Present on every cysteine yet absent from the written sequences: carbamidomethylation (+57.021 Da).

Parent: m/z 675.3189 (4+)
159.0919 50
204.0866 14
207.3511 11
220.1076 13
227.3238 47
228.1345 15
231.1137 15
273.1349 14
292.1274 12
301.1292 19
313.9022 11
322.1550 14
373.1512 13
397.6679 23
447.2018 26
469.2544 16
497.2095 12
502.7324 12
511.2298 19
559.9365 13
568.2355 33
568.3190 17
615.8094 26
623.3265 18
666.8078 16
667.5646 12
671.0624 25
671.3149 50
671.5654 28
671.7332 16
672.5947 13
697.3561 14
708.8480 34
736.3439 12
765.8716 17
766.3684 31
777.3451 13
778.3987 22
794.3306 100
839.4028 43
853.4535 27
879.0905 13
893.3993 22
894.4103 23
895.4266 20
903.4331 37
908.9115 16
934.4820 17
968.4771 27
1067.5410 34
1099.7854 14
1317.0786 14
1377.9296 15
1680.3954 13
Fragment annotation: 794.33 b7; 671.31 parent-17^4 iso1; 159.09 immonium W; 839.40 y14^2; 903.43 y15^2; 1067.54 y10; 708.85 y12^2; 568.24 b5; 671.57 parent-17^4 iso2; 853.45 y8; 968.48 y9; 447.20 b8^2; 615.81 y11^2; 671.06 parent-17^4; 397.67 b7^2; 894.41 b8 iso1; 893.40 b8; 301.13 internal NW; 511.23 b9^2; 568.32 y5; 765.87 y13^2; 469.25 y4; 228.13 internal VQ; 273.13 internal NW-28; 697.36 y6; 559.94 y14^3
Interpretation: VSHEDPEVQFNWYVDGVEVHNAK
Confidence: very strong, 99%
Molecular formula: C121H172N32O39
Calculated monoisotopic mass: 2697.2459 Da
Mass error: +0.2 ppm
Observed mass: 2697.246 Da
Residues the ladder does not order: V1-D5, P6-E7, G16-V17, H20-K23

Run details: Recorded for this sample: material: plasma. Cleaved with trypsin. Fragmentation = HCD.